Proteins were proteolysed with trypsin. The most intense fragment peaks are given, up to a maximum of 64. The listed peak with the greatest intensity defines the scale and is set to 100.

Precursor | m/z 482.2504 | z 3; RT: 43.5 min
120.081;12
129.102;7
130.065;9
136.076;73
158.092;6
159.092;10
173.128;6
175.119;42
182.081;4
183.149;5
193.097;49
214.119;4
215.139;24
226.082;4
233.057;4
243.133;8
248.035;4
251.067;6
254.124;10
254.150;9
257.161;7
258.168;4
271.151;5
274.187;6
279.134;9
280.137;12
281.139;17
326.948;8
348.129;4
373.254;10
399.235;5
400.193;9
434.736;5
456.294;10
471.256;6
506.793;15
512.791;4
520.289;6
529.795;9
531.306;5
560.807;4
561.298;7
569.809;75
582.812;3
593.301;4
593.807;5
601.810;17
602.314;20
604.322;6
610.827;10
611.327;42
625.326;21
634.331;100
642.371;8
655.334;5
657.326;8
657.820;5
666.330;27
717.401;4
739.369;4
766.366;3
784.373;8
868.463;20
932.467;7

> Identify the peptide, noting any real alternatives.
1) IENRPEWM(ox)VVR (confidence 99%)

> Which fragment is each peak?
158.09 y1-NH3; 159.09 W immonium; 175.12 y1; 215.14 a2; 243.13 b2; 257.16 y2-NH3; 274.19 y2; 373.25 y3; 400.19 ENR internal; 456.29 y4-CH4SO; 520.29 y4; 569.81 y9-CH4SO++; 593.30 b5-NH3; 601.81 y9++; 602.31 y9++ isotope; 634.33 y10-CH4SO++; 642.37 y5-CH4SO; 657.33 y10-H2O++; 657.82 y10-NH3++; 666.33 y10++; 739.37 b6; 868.46 y7-CH4SO; 932.47 y7

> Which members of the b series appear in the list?
b2 and b6.

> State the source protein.
DNA-directed RNA polymerase subunit beta' (rpoC, A0A918Q9F5, Echinicola pacifica), residues 244 to 254; the same sequence is also encoded elsewhere (other genes: 1).

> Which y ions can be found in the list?
y1, y2, y3, y4, y7, y9 and y10.